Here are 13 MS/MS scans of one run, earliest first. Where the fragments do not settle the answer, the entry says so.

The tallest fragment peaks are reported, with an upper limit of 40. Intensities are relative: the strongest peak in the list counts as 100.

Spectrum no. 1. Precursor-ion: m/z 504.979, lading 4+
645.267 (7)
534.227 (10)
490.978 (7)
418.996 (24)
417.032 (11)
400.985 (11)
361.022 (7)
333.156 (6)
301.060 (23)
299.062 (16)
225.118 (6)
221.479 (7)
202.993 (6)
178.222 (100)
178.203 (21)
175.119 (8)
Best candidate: K[+114.0429]DEFSTKC[+57.0215]NQTDHHR 0.55; KDEFSTK[+114.0429]C[+57.0215]NQTDHHR 0.30
Localization is not certain.
Precursor neutral mass: 2015.887 Da
Peak identities, assuming the first:
| m/z | ion |
|---|---|
| 175.12 | y1 |
| 225.12 | y3(2+) |
| 333.16 | y5(2+) |
| 534.23 | y8(2+) |

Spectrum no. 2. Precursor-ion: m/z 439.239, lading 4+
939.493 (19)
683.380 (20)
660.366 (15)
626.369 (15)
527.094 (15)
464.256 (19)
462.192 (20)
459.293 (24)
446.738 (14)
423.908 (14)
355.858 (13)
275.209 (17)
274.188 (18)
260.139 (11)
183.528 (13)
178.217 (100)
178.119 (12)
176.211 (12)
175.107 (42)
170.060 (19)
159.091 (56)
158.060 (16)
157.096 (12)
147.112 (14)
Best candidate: TTWAIK[+114.0429]HAASNPSKK 0.90
Formula: C77H124N24O23 | Precursor neutral mass: 1752.927 Da
Peak identities:
| m/z | ion |
|---|---|
| 147.11 | y1 |
| 159.09 | W immonium |
| 175.11 | a2 |
| 275.21 | y2 |
| 459.29 | y4 |
| 660.37 | y6 |
| 683.38 | y12(2+) |
| 939.49 | y9 |

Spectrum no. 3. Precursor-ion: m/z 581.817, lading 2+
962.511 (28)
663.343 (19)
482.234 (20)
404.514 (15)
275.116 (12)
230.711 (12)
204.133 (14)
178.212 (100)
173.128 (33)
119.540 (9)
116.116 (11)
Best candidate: SIGK[+114.0429]TMVQGK 0.90
Formula: C48H87N15O16S | Precursor neutral mass: 1161.619 Da
Peak identities:
| m/z | ion |
|---|---|
| 173.13 | a2 |
| 204.13 | y2 |
| 663.34 | y6 |
| 962.51 | y8 |

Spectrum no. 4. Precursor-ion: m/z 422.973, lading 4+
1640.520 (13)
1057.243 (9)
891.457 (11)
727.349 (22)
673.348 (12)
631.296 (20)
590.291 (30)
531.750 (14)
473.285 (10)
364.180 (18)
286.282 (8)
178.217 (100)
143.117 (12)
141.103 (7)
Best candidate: LTK[+114.0429]AVATYHANTER 0.60
Precursor neutral mass: 1687.863 Da
Peak identities:
| m/z | ion |
|---|---|
| 364.18 | y6(2+) |
| 531.75 | y9(2+) |
| 590.29 | y5 |
| 727.35 | y6 |

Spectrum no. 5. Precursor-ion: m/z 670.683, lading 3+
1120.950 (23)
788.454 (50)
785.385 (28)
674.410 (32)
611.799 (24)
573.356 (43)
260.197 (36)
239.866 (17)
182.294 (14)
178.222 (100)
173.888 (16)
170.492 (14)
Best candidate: KLAEYK[+114.0429]C[+57.0215]NTNTAIELK 0.65; K[+114.0429]LAEYKC[+57.0215]NTNTAIELK 0.25
Localization is not certain.
Precursor neutral mass: 2009.027 Da
Peak identities, assuming the first:
| m/z | ion |
|---|---|
| 260.20 | y2 |
| 573.36 | y5 |
| 611.80 | b9(2+) |
| 674.41 | y6 |
| 788.45 | y7 |

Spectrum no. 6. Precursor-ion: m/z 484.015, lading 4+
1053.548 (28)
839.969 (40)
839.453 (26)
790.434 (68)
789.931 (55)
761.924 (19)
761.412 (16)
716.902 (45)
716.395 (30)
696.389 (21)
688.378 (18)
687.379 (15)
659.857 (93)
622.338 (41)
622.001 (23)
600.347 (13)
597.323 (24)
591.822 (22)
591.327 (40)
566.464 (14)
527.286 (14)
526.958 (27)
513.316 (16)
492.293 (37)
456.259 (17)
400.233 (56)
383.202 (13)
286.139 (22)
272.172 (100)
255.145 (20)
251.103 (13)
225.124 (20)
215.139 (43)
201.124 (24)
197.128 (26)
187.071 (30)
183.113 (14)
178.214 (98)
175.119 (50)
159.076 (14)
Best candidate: EIEVKK[+114.0429]EYLSSLQPR 0.45; EIEVK[+114.0429]KEYLSSLQPR 0.40
Localization is not certain.
Precursor neutral mass: 1932.031 Da
Peak identities, assuming the first:
| m/z | ion |
|---|---|
| 175.12 | y1 |
| 215.14 | a2 |
| 225.12 | b2-H2O |
| 255.15 | y2-NH3 |
| 272.17 | y2 |
| 383.20 | y3-NH3 |
| 400.23 | y3 |
| 513.32 | y4 |
| 600.35 | y5 |
| 687.38 | y6 |

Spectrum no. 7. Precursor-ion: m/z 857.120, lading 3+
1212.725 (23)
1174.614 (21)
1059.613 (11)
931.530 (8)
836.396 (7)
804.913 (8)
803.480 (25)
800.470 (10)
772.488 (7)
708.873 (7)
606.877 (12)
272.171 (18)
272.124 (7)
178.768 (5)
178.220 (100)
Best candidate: VGDVQGQESESQLPTK[+114.0429]IILTGQK 0.55
Precursor neutral mass: 2568.338 Da
Peak identities:
| m/z | ion |
|---|---|
| 272.12 | b3 |
| 606.88 | y10(2+) |
| 772.49 | y7 |
| 1212.73 | y10 |

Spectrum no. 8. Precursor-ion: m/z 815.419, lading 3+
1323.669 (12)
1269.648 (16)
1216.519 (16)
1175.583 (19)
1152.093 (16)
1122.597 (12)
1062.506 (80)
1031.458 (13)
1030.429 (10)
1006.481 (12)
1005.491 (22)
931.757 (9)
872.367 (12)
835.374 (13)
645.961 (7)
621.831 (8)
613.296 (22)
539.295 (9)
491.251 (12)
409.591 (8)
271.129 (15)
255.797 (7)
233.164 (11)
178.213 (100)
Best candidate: [+42.0106]-VEADRPGK[+114.0429]LFIGGLNTETNEK 0.90
Formula: C105H170N30O37 | Precursor neutral mass: 2443.235 Da
Peak identities:
| m/z | ion |
|---|---|
| 271.13 | b2 |
| 491.25 | y4 |
| 613.30 | b5 |
| 835.37 | y7 |
| 1005.49 | y9 |
| 1062.51 | y10 |
| 1122.60 | b9 |
| 1152.09 | y20(2+) |
| 1175.58 | y11 |
| 1269.65 | b10 |

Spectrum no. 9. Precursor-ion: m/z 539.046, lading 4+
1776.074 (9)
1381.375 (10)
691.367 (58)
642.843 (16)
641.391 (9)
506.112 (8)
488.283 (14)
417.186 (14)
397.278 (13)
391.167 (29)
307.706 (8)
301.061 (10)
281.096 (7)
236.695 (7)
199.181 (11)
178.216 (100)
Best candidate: LILGLMMPPAHYDAK[+114.0429]QLK 0.45; LILGLMMPPAHYDAKQLK[+114.0429] 0.15
Localization is not certain.
Precursor neutral mass: 2152.155 Da
Peak identities, assuming the first:
| m/z | ion |
|---|---|
| 199.18 | a2 |
| 397.28 | b4 |
| 642.84 | y10(2+) |
| 691.37 | y11(2+) |

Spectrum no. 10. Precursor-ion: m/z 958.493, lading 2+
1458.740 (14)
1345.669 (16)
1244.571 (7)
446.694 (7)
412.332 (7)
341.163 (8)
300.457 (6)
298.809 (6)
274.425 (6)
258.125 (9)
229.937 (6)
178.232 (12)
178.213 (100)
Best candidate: AWTVLTEYYKSLEK[+114.0429]A 0.35; AWTVLTEYYK[+114.0429]SLEKA 0.25
Localization is not certain.
Precursor neutral mass: 1914.971 Da
Peak identities, assuming the first:
| m/z | ion |
|---|---|
| 258.13 | b2 |
| 341.16 | b3-H2O |
| 1345.67 | y10 |
| 1458.74 | y11 |

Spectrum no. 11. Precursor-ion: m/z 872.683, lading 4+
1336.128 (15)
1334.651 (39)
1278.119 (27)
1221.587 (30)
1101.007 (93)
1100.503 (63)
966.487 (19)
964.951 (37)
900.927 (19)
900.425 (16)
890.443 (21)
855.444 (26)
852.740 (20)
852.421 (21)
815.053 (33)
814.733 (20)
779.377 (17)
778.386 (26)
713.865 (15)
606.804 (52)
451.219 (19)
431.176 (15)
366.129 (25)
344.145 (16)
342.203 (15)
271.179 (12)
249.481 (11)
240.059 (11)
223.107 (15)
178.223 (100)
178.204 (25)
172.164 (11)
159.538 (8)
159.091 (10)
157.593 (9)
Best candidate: YSDIDIILLK[+114.0429]GDVEEDETIPDSEQDIRPR 0.90
Formula: C149H239N39O57 | Precursor neutral mass: 3486.703 Da
Peak identities:
| m/z | ion |
|---|---|
| 223.11 | a2 |
| 271.18 | y4(2+) |
| 342.20 | IDI internal |
| 344.15 | DID internal |
| 366.13 | b3 |
| 431.18 | SDID internal |
| 606.80 | y10(2+) |
| 713.87 | y12(2+) |
| 778.39 | y13(2+) |
| 814.73 | y20(3+) |
| 852.42 | y21(3+) |
| 900.43 | y15(2+) |
| 900.93 | y15(2+) M+1 |
| 964.95 | y16(2+) |
| 1100.50 | y19(2+) |
| 1101.01 | y19(2+) M+1 |
| 1221.59 | y20(2+) |
| 1278.12 | y21(2+) |
| 1334.65 | y22(2+) |

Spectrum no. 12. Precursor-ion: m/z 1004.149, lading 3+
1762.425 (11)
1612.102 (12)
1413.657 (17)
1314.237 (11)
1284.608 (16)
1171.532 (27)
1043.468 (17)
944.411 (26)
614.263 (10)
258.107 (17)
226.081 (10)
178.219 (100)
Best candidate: EQNGDVK[+114.0429]EAASILQELQVETYGSMEK 0.60
Precursor neutral mass: 3009.425 Da
Peak identities:
| m/z | ion |
|---|---|
| 258.11 | b2 |
| 944.41 | y8 |
| 1043.47 | y9 |
| 1171.53 | y10 |
| 1284.61 | y11 |
| 1413.66 | y12 |

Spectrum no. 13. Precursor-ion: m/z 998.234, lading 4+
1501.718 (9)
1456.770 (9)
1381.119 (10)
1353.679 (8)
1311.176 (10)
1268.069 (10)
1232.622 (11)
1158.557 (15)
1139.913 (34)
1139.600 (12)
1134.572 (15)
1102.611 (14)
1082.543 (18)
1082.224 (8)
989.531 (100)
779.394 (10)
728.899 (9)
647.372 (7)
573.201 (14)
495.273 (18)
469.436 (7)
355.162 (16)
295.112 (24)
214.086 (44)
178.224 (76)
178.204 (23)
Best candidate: LYQVISTPSDIFMVM[+15.9949]EYVSGGELFDYIC[+57.0215]K[+114.0429]NGRK 0.25; LYQVISTPSDIFM[+15.9949]VMEYVSGGELFDYIC[+57.0215]K[+114.0429]NGRK 0.25; LYQVISTPSDIFM[+15.9949]VMEYVSGGELFDYIC[+57.0215]KNGRK[+114.0429] 0.05
Localization is not certain.
Precursor neutral mass: 3988.907 Da
Peak identities, assuming the first:
| m/z | ion |
|---|---|
| 495.27 | y7(2+) |
| 989.53 | b9 |

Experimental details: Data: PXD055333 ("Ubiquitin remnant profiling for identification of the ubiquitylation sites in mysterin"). Source organism: Homo sapiens. The study maps ubiquitylation sites in the ubiquitin ligase mysterin by ubiquitin remnant (K-ε-GG) profiling. HEK293T cells transiently expressed FLAG-tagged wild-type mysterin or its RING finger, RZ finger, ATPase, or combined mutants, or an empty mock control, each in duplicate. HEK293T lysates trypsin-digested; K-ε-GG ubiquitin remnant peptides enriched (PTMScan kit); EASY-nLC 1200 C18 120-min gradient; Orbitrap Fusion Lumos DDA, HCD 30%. Recorded for this sample: strain: HEK293T; material: cells; genotype: mysterin RING finger and ATPase mutant (H4014N/K2426A/K2775A) overexpression; extract: K-ε-GG ubiquitin remnant peptide enrichment. Proteins were digested with trypsin. Fragmentation by HCD; spectra measured on Orbitrap Fusion Lumos.